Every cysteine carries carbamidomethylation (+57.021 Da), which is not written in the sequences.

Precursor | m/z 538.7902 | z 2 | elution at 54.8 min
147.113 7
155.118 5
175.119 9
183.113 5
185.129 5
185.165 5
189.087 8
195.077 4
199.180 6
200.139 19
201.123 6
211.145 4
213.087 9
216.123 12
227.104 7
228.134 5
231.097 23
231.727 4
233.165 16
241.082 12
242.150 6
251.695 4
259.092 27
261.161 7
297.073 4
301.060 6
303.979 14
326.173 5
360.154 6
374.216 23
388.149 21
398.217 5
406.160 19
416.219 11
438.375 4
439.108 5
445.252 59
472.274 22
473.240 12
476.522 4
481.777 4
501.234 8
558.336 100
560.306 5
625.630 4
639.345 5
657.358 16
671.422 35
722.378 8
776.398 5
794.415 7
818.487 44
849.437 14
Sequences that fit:
#1 EEFIIAAQR	firm
Modified residues: none
Precursor error: -0.3 ppm
Bonds covered: 6 of 8
Protein match: Electrogenic aspartate/glutamate antiporter SLC25A13, mitochondrial isoform X1 (slc25a13, A0AC58I1A9)
Location: 250-258
Taxon: Danio rerio
Neutral mass: 1075.566 Da
Residues the ladder does not order: A7-Q8
Peak identities: {"y5": 558.34, "y4": 445.25, "y7": 818.49, "y6": 671.42, "b2": 259.09, "a2": 231.10, "y3": 374.22, "b3-H2O": 388.15, "b3": 406.16, "int(FI-CO)": 233.17, "b2-H2O": 241.08, "y1": 175.12, "b4-H2O": 501.23, "int(FI)": 261.16, "int(IA)": 185.13}

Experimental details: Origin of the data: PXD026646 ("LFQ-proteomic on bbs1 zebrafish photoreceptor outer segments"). The sample under study is from Danio rerio. Conditions of this sample: material: photoreceptor outer segments (retina); genotype: bbs1 knockout; time: adult, 5 months; extract: sucrose gradient enriched outer segments. Enzymatic digestion was performed using trypsin. These are HCD spectra acquired on Q Exactive HF.